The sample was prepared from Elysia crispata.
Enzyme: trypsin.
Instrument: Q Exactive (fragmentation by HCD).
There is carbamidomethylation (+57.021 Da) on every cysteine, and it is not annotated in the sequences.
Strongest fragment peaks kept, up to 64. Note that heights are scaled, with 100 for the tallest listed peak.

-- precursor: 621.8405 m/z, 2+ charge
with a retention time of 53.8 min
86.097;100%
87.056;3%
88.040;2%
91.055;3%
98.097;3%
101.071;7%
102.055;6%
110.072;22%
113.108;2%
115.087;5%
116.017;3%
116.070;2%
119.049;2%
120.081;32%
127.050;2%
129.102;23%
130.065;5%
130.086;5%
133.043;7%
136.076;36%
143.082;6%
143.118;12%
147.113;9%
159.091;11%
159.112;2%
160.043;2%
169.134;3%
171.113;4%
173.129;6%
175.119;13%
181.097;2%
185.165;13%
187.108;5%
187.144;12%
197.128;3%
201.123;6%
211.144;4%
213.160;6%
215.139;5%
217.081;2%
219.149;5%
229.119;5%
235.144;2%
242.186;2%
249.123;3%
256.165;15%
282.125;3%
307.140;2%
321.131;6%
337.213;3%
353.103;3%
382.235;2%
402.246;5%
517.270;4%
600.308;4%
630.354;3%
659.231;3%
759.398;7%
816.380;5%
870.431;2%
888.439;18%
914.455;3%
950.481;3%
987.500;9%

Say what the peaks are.
175.12 -> y1 | 402.25 -> y3 | 517.27 -> y4 | 630.35 -> y5 | 759.40 -> y6 | 888.44 -> y7 | 987.50 -> y8 | 143.08 -> b2 | 256.17 -> b3 | 870.43 -> y7-H2O | 115.09 -> a2 | 86.10 -> imm L/I | 87.06 -> imm N | 88.04 -> imm D | 102.06 -> imm E

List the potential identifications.
AALVEELDNLR
P(correct): 0.99

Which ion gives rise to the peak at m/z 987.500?
m/z 987.500 = y8; the last 8 residues (VEELDNLR), charge 1+.

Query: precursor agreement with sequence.
The deviation from the calculated m/z of 621.8381 is +3.9 ppm.

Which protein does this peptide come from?
Glucosidase 2 subunit beta (RRG08_032244, A0AAE1AZT4), residues 174 to 184.

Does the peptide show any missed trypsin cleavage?
It has none.